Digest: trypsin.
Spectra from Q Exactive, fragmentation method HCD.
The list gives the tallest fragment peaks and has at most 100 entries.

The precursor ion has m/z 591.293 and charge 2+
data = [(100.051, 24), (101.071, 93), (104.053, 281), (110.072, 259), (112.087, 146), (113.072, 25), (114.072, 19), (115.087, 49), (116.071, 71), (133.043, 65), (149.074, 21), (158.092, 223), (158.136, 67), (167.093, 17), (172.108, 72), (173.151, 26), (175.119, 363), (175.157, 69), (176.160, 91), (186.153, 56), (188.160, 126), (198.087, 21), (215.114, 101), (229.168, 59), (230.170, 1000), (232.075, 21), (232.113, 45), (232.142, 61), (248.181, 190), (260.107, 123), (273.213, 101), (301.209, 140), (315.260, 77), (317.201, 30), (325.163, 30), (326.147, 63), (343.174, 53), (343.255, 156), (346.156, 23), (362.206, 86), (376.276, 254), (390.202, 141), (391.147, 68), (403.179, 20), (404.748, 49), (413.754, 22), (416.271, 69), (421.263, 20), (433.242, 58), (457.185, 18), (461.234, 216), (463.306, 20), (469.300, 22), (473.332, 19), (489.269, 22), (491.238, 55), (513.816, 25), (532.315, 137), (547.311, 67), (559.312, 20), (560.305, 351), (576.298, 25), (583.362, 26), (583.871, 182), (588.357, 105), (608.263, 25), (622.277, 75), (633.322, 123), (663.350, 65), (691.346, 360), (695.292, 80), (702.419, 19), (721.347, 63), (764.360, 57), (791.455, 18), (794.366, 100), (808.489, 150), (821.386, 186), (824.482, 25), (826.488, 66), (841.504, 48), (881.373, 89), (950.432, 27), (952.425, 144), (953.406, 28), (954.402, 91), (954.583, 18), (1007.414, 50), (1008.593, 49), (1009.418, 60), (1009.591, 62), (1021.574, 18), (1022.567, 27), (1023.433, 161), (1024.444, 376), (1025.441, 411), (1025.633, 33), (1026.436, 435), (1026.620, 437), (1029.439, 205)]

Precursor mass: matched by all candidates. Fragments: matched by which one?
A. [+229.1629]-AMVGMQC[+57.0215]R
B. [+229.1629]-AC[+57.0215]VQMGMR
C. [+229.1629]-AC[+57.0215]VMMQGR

It's C: [+229.1629]-AC[+57.0215]VMMQGR.

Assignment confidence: 99%
What each peak is: y1 = 175.12, y2 = 232.14, y4 = 491.24, y5 = 622.28, y6 = 721.35, y7 = 881.37, b1 = 301.21, b2 = 461.23, b3 = 560.31, b4 = 691.35, b6 = 950.43, y1-NH3 = 158.09, y2-NH3 = 215.11, y3-NH3 = 343.17, a1 = 273.21, a2 = 433.24, a3 = 532.32, a4 = 663.35, int(C[+57.0215]VM) = 391.15, imm(Q) = 101.07, imm(M) = 104.05, imm(R-NH3) = 112.09, imm(C(cam)) = 133.04, tag ion = 230.17